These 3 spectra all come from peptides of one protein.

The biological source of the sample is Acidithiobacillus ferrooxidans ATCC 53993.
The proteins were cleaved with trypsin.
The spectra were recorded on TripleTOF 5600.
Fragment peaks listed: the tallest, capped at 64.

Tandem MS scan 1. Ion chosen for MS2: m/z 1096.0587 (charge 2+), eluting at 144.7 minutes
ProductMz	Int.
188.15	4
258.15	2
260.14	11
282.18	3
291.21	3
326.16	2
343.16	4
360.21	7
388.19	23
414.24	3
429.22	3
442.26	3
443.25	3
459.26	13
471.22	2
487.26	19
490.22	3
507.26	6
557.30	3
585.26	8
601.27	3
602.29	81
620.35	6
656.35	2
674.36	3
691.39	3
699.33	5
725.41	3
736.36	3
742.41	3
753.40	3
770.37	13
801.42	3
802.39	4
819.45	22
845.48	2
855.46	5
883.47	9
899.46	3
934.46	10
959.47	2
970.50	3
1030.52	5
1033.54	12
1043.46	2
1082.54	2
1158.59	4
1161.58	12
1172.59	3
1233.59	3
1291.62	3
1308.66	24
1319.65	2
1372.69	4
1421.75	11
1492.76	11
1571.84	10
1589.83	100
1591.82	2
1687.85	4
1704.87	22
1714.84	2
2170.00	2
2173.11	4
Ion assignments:
- 260.14: b1
- 282.18: internal PAL
- 360.21: y3
- 388.19: b2
- 459.26: a3
- 487.26: b3
- 507.26: y4
- 585.26: b4-NH3
- 602.29: b4
- 620.35: y5
- 674.36: y6-NH3
- 691.39: y6
- 699.33: b5
- 770.37: b6
- 819.45: y7
- 855.46: a7
- 883.47: b7
- 934.46: y8
- 1030.52: b8
- 1033.54: y9
- 1158.59: b9
- 1291.62: y11-NH3
- 1308.66: y11
- 1372.69: b11
- 1421.75: y12
- 1571.84: y14-H2O
- 1589.83: y14
- 1687.85: y15-NH3
- 1704.87: y15
Call: [+144.1021]-DQVDPALFQVDQAIFNAR - confident, 99%

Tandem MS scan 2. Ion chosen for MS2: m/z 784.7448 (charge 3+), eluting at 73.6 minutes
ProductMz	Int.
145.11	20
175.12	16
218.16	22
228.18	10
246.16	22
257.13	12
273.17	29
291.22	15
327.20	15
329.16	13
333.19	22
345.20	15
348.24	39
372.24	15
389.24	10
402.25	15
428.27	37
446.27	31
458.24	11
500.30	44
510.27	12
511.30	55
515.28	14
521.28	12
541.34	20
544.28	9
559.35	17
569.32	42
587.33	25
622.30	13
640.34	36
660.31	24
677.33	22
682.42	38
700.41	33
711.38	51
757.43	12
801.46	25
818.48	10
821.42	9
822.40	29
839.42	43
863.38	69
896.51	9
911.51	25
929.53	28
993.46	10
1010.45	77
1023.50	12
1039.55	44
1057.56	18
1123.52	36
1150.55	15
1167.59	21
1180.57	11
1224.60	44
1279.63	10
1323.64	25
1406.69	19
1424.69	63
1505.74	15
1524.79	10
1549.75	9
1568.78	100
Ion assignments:
- 145.11: cleaved tag
- 273.17: b1
- 291.22: y1
- 348.24: y2
- 372.24: b2
- 500.30: b3
- 511.30: y3
- 569.32: b4-H2O
- 587.33: b4
- 640.34: y4
- 700.41: b5
- 711.38: y5
- 801.46: b6
- 821.42: y6-H2O
- 822.40: y6-NH3
- 911.51: b7-H2O
- 929.53: b7
- 1039.55: y8
- 1057.56: b8
- 1406.69: y11-NH3
Call: [+144.1021]-QVQSLTQQQQSLQAEYGK[+144.1021] - confident, 99%

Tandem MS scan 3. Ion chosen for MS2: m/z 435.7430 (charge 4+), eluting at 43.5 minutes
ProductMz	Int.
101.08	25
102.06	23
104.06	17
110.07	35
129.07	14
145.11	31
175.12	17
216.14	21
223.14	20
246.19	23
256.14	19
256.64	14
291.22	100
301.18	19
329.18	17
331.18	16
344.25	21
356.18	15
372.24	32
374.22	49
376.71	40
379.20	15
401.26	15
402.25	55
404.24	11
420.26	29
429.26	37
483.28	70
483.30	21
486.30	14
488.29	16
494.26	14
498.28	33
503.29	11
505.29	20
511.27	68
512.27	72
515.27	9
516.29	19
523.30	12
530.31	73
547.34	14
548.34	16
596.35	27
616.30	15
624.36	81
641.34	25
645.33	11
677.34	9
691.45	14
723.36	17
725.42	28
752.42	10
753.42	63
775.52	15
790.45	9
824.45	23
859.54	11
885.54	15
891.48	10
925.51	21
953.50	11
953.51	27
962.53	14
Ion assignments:
- 256.14: b3^2+
- 291.22: y1
- 374.22: b2
- 376.71: b5^2+
- 401.26: y2-H2O
- 402.25: y2-NH3
- 483.28: a3
- 494.26: b3-NH3
- 511.27: b3
- 530.31: y3-NH3
- 547.34: y3
- 624.36: b4
- 752.42: b5
Call: [+144.1021]-TQHLQAEIQQQK[+144.1021] - confident, 99%

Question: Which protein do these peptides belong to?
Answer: OmpA-like domain-containing protein (DN052_11030, A0A2W1K2S9).

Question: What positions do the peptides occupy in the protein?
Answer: DQVDPALFQVDQAIFNAR (65-82), QVQSLTQQQQSLQAEYGK (105-122), TQHLQAEIQQQK (137-148).

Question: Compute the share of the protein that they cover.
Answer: 48 of 293 amino acid residues (16%).